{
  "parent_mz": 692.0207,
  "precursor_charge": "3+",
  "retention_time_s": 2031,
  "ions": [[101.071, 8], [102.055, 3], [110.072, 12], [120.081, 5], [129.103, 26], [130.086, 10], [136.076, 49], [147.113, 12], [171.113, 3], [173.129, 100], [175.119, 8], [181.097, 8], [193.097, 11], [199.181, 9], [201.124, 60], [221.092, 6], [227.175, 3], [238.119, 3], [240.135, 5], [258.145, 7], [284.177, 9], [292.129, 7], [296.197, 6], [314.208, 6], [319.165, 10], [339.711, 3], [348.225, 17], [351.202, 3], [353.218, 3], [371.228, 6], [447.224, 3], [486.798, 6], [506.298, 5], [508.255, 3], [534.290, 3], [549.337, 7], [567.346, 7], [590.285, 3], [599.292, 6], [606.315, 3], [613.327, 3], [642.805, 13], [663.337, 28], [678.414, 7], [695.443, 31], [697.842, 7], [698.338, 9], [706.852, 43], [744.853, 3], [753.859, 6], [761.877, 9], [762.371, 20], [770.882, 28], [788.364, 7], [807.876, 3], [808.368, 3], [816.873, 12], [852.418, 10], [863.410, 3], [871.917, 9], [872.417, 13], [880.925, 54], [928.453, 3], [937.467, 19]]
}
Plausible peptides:
1. SLLGYQSGGGSAGEDHVRRK - near certain
Formula: C86H140N30O30; Intensity explained: 83%; Bond coverage: 10 of 19; From protein: Cytochrome P450 20A1 (Cyp20a1, Q8BKE6); Protein's organism: Mus musculus; Order taken from the database: S1-L2, G10-D15, H16-V17
Matched peaks: y1 = 147.113 | y5 = 695.443 | y5^2 = 348.225 | y11^2 = 606.315 | y13^2 = 663.337 | y14^2 = 706.852 | y15^2 = 770.882 | y16^2 = 852.418 | y17^2 = 880.925 | y18^2 = 937.467 | b2 = 201.124 | b3 = 314.208 | b4 = 371.228 | b5 = 534.290 | b17^2 = 808.368 | y1-H2O = 129.103 | y1-NH3 = 130.086 | y5-NH3 = 678.414 | y5-NH3^2 = 339.711 | y14-H2O^2 = 697.842 | y14-NH3^2 = 698.338 | y15-H2O^2 = 761.877 | y15-NH3^2 = 762.371 | y17-H2O^2 = 871.917 | y17-NH3^2 = 872.417 | y18-H2O^2 = 928.453 | b3-H2O = 296.197 | b4-H2O = 353.218 | a2 = 173.129 | a5 = 506.298 | internal-LG = 171.113 | internal-GY-CO = 193.097 | internal-LL-CO = 199.181 | internal-GY = 221.092 | internal-LL = 227.175 | internal-YQ = 292.129 | internal-HVRR = 549.337 | Q immonium = 101.071 | E immonium = 102.055 | H immonium = 110.072 | Y immonium = 136.076

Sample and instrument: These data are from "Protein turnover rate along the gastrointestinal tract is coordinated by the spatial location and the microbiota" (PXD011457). Species of origin: Mus musculus. The sample: fraction: SAX fraction pH 11. enzyme=trypsin. How were the ions fragmented? By HCD.